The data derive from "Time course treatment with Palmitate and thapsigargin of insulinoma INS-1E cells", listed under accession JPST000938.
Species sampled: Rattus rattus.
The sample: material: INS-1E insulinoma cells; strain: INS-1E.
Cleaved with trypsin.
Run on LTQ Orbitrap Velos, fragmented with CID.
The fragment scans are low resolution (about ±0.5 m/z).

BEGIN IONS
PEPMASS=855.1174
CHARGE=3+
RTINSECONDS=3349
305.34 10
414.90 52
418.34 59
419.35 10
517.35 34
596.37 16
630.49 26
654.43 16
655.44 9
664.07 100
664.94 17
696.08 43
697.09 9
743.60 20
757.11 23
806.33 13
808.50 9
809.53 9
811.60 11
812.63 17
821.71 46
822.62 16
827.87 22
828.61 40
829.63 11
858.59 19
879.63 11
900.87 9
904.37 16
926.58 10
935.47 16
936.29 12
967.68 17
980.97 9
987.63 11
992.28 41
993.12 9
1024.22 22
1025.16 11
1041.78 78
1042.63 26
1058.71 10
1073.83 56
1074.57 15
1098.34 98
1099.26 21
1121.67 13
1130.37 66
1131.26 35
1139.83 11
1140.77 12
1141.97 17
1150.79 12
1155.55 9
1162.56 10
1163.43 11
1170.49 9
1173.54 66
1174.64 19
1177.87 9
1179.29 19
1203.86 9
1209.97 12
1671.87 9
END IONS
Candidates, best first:
1. [+304.2054]-LVILDEADAM[+15.9949]TQDAQNALRR [very high]
Modifications: an iTRAQ 8-plex tag on the N-terminus and oxidation on M10 | Formula: C100[13C]7H183N32[15N]O37S | Mass error: -2.9 ppm | Intensity explained: 30% | Bonds covered: 10 of 19 | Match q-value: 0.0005 | Protein: Replication factor C subunit 5 (Rfc5, B5DF29) | Residues: 128-147 | Measured neutral mass: 2562.330 Da
Ions assigned: y(7) 2+ (414.90); b(1) (418.34); b(1) iso1 (419.35); b(2) (517.35); b(3) (630.49); y(12) 2+ (696.08); b(4) (743.60); y(7) (828.61); y(7) iso1 (829.63); b(5) (858.59); b(14) 2+ (904.37); y(8)-NH3 (926.58); y(17) 2+ (967.68); b(6) (987.63); y(18) 2+ (1024.22); b(7) (1058.71); y(19) 2+ (1073.83)